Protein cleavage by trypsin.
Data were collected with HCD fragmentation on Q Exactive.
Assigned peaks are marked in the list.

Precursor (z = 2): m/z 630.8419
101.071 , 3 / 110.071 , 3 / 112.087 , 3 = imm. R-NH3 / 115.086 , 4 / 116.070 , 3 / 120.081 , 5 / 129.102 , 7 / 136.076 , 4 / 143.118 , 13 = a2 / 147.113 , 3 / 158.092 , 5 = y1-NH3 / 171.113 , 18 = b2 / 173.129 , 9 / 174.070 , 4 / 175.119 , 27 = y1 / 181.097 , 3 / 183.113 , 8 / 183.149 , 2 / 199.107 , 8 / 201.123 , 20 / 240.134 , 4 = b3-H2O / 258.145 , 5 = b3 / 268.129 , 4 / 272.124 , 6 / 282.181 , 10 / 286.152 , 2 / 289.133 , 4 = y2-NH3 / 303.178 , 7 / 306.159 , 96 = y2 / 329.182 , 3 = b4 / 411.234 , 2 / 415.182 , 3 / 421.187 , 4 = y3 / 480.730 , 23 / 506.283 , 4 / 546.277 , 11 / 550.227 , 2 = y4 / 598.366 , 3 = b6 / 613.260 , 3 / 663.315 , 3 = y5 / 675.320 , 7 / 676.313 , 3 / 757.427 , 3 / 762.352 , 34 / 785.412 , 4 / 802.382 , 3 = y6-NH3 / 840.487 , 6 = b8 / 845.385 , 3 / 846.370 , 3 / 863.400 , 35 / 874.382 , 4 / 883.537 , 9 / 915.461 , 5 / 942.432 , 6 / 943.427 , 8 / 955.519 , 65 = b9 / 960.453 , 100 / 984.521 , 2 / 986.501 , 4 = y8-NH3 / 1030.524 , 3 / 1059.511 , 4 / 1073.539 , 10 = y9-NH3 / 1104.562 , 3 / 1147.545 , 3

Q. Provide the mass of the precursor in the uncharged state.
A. It comes to 1259.669 Da, via (m/z − 1.00728) × 2.

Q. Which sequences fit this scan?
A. {"AVSALRLEDMR": "high"}

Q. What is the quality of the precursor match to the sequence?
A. Referenced to the computed m/z of 630.8401, the error is +2.9 ppm.

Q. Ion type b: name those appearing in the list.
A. b2, b3, b4, b6, b8 and b9.

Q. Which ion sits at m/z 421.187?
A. Peak at m/z 421.187, assigned y3: the last 3 residues (DMR), charge 1+.

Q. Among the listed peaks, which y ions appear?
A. y1, y2, y3, y4 and y5.